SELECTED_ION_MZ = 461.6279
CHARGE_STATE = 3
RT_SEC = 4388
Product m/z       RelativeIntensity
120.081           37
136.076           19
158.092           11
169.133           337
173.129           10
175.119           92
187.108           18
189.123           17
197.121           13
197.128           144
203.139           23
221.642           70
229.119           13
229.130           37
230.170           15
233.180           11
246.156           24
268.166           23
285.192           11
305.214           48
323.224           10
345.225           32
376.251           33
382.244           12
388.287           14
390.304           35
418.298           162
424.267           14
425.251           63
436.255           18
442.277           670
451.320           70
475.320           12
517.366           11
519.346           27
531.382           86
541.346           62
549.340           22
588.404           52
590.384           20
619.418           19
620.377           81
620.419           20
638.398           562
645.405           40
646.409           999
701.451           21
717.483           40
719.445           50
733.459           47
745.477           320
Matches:
#1 [+304.2071]-LLDVPVPVAR (near certain, 99%)
Mods: a TMTpro tag on the N-terminus
Matched intensity: 84%
Backbone bonds with an ion: 9 of 9
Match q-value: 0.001
From protein: Dynamin-1-like protein (Dnm1l, Q8K1M6)
Position in protein: 625-634
Measured neutral mass: 1381.862 Da
Peptide ends: one end was not made by the enzyme
Residues whose order the peaks leave open: none
Assigned peaks:
m/z 158.092: y1-NH3
m/z 169.133: internal VP-CO
m/z 175.119: y1
m/z 197.128: internal VP
m/z 221.642: y4++
m/z 229.119: internal LD
m/z 229.130: y2-NH3
m/z 246.156: y2
m/z 268.166: internal PVA
m/z 305.214: intact tag
m/z 345.225: y3
m/z 390.304: a1
m/z 418.298: b1
m/z 424.267: y4-H2O
m/z 425.251: y4-NH3
m/z 442.277: y4
m/z 531.382: b2
m/z 541.346: y5
m/z 638.398: y6
m/z 646.409: b3
m/z 717.483: a4
m/z 745.477: b4

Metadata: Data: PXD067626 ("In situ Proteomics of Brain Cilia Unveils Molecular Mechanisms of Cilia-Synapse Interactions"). Source organism: Mus musculus. Proteins were cut into peptides with trypsin. MS2 fragmentation method: HCD.